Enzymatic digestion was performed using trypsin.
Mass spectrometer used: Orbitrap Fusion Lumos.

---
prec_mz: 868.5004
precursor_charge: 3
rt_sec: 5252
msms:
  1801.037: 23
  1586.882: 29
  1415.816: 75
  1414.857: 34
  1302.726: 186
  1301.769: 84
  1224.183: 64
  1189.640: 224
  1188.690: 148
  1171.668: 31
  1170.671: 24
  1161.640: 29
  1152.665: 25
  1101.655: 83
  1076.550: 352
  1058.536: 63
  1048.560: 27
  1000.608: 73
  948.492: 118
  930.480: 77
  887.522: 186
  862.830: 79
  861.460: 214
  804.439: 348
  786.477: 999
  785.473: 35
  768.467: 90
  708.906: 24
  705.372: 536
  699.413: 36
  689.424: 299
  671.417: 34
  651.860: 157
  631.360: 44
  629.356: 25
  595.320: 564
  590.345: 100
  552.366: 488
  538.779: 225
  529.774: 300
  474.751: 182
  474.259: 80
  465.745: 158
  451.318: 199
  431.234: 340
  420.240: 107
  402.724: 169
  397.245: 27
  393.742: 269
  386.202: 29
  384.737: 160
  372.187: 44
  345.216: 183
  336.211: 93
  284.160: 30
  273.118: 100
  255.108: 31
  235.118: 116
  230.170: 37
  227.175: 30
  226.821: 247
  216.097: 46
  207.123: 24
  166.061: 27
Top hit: [TMTpro]-DGLDVGSQLLLSTLTPHTK[TMTpro], high
Modified residues: a TMTpro tag on the N-terminus and a TMTpro tag on K19
Precursor mass error: -1.3 ppm
Matched intensity: 69%
Stretches of unproven order: G2-L3
What each peak is: 207.123 -> int. PH-CO, 216.097 -> int. SQ, 227.175 -> int. LL, 235.118 -> int. PH, 255.108 -> int. GSQ-H2O, 273.118 -> int. GSQ, 336.211 -> y3-H2O^2+, 345.216 -> y3^2+, 372.187 -> int. VGSQ, 384.737 -> y4-H2O^2+, 386.202 -> int. GSQL, 393.742 -> y4^2+, 420.240 -> b1, 451.318 -> y1, 552.366 -> y2, 590.345 -> b3, 671.417 -> y3-H2O, 689.424 -> y3, 699.413 -> y10-NH3^2+, 705.372 -> b4, 768.467 -> y4-H2O, 786.477 -> y4, 804.439 -> b5, 861.460 -> b6, 862.830 -> prec-NH3^3+, 887.522 -> y5, 930.480 -> b7-H2O, 948.492 -> b7, 1000.608 -> y6, 1048.560 -> a8, 1058.536 -> b8-H2O, 1076.550 -> b8, 1101.655 -> y7, 1161.640 -> a9, 1170.671 -> y8-H2O, 1171.668 -> y8-NH3, 1188.690 -> y8, 1189.640 -> b9, 1301.769 -> y9, 1302.726 -> b10, 1414.857 -> y10